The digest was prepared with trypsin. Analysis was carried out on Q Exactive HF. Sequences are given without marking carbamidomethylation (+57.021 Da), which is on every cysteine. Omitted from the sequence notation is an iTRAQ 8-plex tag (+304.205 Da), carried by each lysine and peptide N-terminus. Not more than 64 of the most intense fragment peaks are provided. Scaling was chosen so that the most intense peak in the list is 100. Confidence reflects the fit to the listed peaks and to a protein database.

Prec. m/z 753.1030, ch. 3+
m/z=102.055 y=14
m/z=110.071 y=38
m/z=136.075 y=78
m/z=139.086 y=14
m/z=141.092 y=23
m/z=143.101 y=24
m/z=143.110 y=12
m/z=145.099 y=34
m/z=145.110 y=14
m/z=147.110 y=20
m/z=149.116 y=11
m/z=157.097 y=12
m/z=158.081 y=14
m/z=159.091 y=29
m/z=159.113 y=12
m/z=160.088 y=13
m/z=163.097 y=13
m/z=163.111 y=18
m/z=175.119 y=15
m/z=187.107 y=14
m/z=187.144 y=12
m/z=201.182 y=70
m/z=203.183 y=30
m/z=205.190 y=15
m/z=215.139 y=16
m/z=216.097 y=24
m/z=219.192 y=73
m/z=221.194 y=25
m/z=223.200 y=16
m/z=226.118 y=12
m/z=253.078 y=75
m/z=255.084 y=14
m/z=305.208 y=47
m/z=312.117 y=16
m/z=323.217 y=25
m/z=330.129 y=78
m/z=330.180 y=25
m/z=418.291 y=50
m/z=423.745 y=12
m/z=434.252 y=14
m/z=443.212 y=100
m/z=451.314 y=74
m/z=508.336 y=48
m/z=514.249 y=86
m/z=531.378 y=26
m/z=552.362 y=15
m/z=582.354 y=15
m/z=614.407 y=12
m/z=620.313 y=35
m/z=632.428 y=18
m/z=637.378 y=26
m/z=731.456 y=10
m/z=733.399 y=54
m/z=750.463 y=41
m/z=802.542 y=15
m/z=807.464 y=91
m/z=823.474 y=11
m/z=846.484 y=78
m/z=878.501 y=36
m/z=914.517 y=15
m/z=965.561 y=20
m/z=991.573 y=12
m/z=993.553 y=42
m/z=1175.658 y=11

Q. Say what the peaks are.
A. y1-H2O+ 102.055 | b1+ 434.252 | y2+ 552.362 | b3+ 620.313 | b4+ 733.399 | y4+ 750.463 | b5+ 846.484 | y6+ 965.561 | b6+ 993.553 | b8-H2O+ 1175.658

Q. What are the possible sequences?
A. EADLIFISVNTPTKT
Probability: 99%